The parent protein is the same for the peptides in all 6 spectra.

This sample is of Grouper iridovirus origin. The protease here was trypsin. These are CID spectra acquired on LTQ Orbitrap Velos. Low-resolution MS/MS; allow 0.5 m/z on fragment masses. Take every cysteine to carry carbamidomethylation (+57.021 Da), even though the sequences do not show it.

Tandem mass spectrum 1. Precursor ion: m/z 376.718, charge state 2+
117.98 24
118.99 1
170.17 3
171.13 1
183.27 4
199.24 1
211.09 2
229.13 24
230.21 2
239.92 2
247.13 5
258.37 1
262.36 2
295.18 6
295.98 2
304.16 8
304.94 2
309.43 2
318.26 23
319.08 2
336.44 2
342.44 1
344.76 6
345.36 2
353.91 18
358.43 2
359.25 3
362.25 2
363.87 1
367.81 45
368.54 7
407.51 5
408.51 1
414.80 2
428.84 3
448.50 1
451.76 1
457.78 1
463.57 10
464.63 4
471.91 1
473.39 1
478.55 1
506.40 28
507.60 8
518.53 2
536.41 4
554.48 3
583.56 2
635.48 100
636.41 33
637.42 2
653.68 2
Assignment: VVHAVEV 99%
Peak annotations: y1 at 117.98; y2 at 247.13; y5 at 554.48; b3 at 336.44; b4 at 407.51; b5 at 506.40; b6 at 635.48; y2-H2O at 229.13; y5-H2O at 536.41; prec-H2O^2+ at 367.81; b4 isotope at 408.51; b6 isotope at 636.41

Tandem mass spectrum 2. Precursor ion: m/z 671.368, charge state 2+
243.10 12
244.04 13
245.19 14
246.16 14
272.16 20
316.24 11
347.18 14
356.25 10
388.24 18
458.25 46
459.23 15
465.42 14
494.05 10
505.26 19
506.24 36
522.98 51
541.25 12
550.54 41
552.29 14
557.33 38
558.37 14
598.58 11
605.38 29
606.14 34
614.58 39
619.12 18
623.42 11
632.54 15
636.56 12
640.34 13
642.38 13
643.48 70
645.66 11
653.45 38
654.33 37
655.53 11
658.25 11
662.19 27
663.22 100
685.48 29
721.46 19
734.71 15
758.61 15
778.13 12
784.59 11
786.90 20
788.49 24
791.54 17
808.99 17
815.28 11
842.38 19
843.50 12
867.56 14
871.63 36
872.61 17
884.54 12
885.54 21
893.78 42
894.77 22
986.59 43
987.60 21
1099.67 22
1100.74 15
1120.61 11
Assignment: NQIDSVKVWPR 99%
Peak annotations: y2 at 272.16; y3 at 458.25; y4 at 557.33; y5 at 685.48; y6 at 784.59; y7 at 871.63; y8 at 986.59; y8^2+ at 494.05; y9 at 1099.67; y9^2+ at 550.54; y10^2+ at 614.58; b2 at 243.10; b3 at 356.25; b8 at 884.54; b5-NH3 at 541.25; b6-NH3 at 640.34; b8-NH3 at 867.56; prec-NH3^2+ at 663.22; y3 isotope at 459.23; y7 isotope at 872.61; y8 isotope at 987.60; y9 isotope at 1100.74

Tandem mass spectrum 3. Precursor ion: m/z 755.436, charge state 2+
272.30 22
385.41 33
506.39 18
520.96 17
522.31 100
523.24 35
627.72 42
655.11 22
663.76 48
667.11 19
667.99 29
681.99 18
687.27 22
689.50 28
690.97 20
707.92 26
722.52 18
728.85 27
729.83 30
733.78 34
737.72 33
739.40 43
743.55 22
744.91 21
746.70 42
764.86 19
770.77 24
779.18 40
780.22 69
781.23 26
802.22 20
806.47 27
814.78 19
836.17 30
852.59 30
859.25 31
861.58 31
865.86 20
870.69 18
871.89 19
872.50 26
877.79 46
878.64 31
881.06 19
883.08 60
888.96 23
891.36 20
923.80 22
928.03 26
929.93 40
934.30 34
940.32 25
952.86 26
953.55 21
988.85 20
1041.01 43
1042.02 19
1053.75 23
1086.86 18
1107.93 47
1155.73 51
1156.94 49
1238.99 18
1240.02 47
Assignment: LAAVDYINKHLPR 99%
Peak annotations: y2 at 272.30; y3 at 385.41; y4 at 522.31; y6 at 764.86; y7 at 877.79; y8 at 1041.01; y8^2+ at 520.96; y9 at 1155.73; y11^2+ at 663.76; b9 at 988.85; b11 at 1238.99; prec-H2O^2+ at 746.70; y4 isotope at 523.24; y7 isotope at 878.64; y8 isotope at 1042.02

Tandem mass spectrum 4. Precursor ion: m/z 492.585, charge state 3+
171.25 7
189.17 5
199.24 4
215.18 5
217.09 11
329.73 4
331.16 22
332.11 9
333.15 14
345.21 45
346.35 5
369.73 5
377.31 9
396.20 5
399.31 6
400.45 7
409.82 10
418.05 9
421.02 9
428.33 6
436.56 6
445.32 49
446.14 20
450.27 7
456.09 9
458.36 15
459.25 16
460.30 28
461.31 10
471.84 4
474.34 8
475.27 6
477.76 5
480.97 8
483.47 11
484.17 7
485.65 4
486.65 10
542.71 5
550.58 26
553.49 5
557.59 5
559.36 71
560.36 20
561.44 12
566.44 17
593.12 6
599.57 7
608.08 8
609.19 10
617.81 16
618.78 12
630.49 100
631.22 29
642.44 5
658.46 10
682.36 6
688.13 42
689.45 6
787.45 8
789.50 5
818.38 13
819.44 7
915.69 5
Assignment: TDCIAKEVVDPTK 99%
Peak annotations: y4 at 460.30; y5 at 559.36; y6 at 658.46; y7 at 787.45; y8 at 915.69; y8^2+ at 458.36; y10^2+ at 550.58; y11^2+ at 630.49; y12^2+ at 688.13; b2 at 217.09; b3 at 377.31; b6 at 689.45; b7 at 818.38; b7^2+ at 409.82; b10^2+ at 566.44; a2 at 189.17; y3 or b6^2+ at 345.21; b8^2+ or y12^3+ at 459.25; prec-H2O^3+ at 486.65; y4 isotope at 461.31; y5 isotope at 560.36; b7 isotope at 819.44

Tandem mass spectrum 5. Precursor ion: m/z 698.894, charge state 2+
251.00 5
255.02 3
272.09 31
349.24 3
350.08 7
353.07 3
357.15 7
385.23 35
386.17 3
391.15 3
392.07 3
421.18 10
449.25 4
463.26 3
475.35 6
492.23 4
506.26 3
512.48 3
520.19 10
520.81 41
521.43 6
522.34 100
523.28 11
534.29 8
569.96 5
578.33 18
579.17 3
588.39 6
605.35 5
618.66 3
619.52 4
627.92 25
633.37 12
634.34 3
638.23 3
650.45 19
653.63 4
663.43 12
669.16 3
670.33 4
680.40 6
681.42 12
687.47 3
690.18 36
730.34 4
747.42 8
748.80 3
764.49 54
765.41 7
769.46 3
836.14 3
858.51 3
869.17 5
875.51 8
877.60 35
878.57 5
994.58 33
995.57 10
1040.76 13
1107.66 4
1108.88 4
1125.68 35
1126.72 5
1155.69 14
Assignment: AAVDYINKHLPR 99%
Peak annotations: y2 at 272.09; y3 at 385.23; y4 at 522.34; y5 at 650.45; y6 at 764.49; y7 at 877.60; y8 at 1040.76; y8^2+ at 520.81; y9 at 1155.69; y9^2+ at 578.33; y10^2+ at 627.92; y11^2+ at 663.43; b4 at 357.15; b5 at 520.19; b6 at 633.37; b8 at 875.51; b10 at 1125.68; b7-NH3 at 730.34; b8-NH3 at 858.51; b9-H2O at 994.58; b10-H2O at 1107.66; a5 at 492.23; a6 at 605.35; prec-H2O^2+ at 690.18; y3 isotope at 386.17; y4 isotope at 523.28; b6 isotope at 634.34; y6 isotope at 765.41; y7 isotope at 878.57; b10 isotope at 1126.72

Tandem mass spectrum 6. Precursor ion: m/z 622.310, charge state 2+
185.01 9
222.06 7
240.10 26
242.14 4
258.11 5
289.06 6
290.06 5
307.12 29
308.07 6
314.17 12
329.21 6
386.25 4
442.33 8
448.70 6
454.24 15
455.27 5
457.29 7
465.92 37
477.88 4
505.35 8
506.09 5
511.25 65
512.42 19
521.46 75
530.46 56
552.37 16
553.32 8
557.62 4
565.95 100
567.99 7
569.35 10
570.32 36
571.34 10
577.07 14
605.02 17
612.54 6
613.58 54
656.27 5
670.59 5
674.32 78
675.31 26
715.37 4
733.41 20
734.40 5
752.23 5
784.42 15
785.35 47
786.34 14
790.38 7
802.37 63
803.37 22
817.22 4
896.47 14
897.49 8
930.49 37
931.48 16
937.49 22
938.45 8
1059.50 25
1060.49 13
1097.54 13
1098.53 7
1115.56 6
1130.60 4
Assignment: LAEKQYGFCK 99%
Peak annotations: y2 at 307.12; y3 at 454.24; y4 at 511.25; y5 at 674.32; y6 at 802.37; y7 at 930.49; y7^2+ at 465.92; y8 at 1059.50; y8^2+ at 530.46; y9 at 1130.60; y9^2+ at 565.95; b2 at 185.01; b3 at 314.17; b4 at 442.33; b5 at 570.32; b6 at 733.41; b7 at 790.38; b8 at 937.49; b9 at 1097.54; y2-H2O at 289.06; y5-H2O at 656.27; y6-NH3 at 785.35; y8-H2O^2+ at 521.46; b5-H2O at 552.37; b6-H2O at 715.37; prec-H2O^2+ at 613.58; y3 isotope at 455.27; y4 isotope at 512.42; b5 isotope at 571.34; y5 isotope at 675.31; b6 isotope at 734.40; y6-NH3 isotope at 786.34; y6 isotope at 803.37; y7 isotope at 931.48; b8 isotope at 938.45; y8 isotope at 1060.49; b9 isotope at 1098.53

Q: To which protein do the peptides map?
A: Alpha-2-HS-glycoprotein (AHSG, P12763, Bos taurus).

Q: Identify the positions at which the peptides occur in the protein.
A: LAAVDYINKHLPR (42-54), AAVDYINKHLPR (43-54), NQIDSVKVWPR (61-71), VVHAVEV (160-166), TDCIAKEVVDPTK (206-218), LAEKQYGFCK (222-231).

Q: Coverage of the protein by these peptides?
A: The peptides include 54 of the 359 residues of the protein (15%).